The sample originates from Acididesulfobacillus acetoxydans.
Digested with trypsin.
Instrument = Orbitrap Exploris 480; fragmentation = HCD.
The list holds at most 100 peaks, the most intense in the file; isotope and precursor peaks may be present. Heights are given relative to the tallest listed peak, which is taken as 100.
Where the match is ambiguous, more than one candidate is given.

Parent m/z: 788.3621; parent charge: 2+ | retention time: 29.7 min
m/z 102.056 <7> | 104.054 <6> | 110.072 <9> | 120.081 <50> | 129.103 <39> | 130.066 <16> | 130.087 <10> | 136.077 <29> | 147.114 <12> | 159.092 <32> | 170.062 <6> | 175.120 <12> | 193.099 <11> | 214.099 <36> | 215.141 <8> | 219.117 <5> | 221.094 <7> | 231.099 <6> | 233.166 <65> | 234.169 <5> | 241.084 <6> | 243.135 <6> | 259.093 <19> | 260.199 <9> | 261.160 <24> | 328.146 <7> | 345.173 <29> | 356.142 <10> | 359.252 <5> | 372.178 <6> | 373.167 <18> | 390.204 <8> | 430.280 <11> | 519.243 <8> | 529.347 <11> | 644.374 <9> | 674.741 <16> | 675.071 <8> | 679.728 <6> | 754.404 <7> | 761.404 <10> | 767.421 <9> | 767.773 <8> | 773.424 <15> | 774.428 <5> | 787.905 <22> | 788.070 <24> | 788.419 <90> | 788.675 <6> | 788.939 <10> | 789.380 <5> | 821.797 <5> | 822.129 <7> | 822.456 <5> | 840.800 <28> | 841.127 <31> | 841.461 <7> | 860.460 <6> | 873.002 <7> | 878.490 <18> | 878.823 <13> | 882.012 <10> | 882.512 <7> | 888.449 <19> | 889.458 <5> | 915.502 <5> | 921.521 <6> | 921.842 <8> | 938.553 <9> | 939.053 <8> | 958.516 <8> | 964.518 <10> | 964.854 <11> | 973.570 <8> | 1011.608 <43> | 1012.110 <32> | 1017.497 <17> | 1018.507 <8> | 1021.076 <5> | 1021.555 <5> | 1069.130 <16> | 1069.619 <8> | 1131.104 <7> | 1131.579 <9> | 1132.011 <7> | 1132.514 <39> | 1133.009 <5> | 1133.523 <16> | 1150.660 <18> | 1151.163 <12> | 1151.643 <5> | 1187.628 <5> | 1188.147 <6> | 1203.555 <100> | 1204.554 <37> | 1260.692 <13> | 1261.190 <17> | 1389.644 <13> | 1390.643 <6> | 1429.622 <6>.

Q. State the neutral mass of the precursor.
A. Take the m/z, subtract 1.00728, multiply what remains by 2, and you get 1574.710 Da.

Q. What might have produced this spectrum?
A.
1. WWADEDEDVAAIR [0.99]

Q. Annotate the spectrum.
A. 102.056 Imm-E; 159.092 Imm-W; 175.120 y1; 345.173 a2; 373.167 b2; 430.280 y4; 529.347 y5; 644.374 y6; 773.424 y7; 774.428 y7 iso1; 888.449 y8; 889.458 y8 iso1; 1017.497 y9; 1018.507 y9 iso1; 1132.514 y10; 1133.523 y10 iso1; 1203.555 y11; 1204.554 y11 iso1; 1389.644 y12; 1390.643 y12 iso1

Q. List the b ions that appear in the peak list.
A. b2.

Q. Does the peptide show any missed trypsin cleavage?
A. Missed cleavages: none.

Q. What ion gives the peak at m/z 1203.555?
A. m/z 1203.555: y11, the last 11 residues (ADEDEDVAAIR), charge 1+.

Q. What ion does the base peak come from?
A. It is y11 at m/z 1203.555: the last 11 residues (ADEDEDVAAIR), charge 1+.